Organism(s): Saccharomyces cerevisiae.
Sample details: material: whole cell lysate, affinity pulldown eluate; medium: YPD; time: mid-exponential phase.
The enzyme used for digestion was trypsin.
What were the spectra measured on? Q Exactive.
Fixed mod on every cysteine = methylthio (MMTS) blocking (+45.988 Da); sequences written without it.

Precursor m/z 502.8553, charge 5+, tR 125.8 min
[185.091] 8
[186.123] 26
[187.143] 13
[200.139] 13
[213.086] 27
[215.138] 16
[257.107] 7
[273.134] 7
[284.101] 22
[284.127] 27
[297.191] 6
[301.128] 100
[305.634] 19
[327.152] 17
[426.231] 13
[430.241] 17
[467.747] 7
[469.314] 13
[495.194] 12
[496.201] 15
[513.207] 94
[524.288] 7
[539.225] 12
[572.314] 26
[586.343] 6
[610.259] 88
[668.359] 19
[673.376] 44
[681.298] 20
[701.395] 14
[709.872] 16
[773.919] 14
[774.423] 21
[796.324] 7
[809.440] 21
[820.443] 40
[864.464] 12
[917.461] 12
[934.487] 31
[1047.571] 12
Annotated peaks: 430.241 y3 +PWK, 586.343 y4 +R, 673.376 y5 +S, 820.443 y6 +F, 934.487 y7 +N, 467.747 y7++, 1047.571 y8 +L, 524.288 y8++, 709.872 y11++ +ELE, 773.919 y12++ +K, 809.440 y13++ +A, 572.314 y14+++ +P, 301.128 b2 +YH, 513.207 b4 +PD, 257.107 b4++, 610.259 b5 +P, 305.634 b5++, 681.298 b6 +A, 796.324 b7 +D, 917.461 y7-NH3, 495.194 b4-H2O, 273.134 a2, 185.091 int. PD-CO, 200.139 int. AK, 213.086 int. PD, 297.191 int. PAK, 426.231 int. PAKE, 496.201 int. PDPAD, 668.359 int. PAKELE, 774.423 y12++ isotope
Peptide call: YHPDPADPAKELELNFSRPWK
Assignment confidence: 99%
Calculated mass: 2509.2390 Da
Precursor error: +0.4 ppm
Backbone bonds with an ion: 14 of 20
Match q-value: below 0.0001
From protein: Lysine--tRNA ligase, cytoplasmic (KRS1, P15180)
Measured neutral mass: 2509.240 Da
Residues whose order the peaks leave open: Y1-H2, P3-D4, E11-E13, P19-K21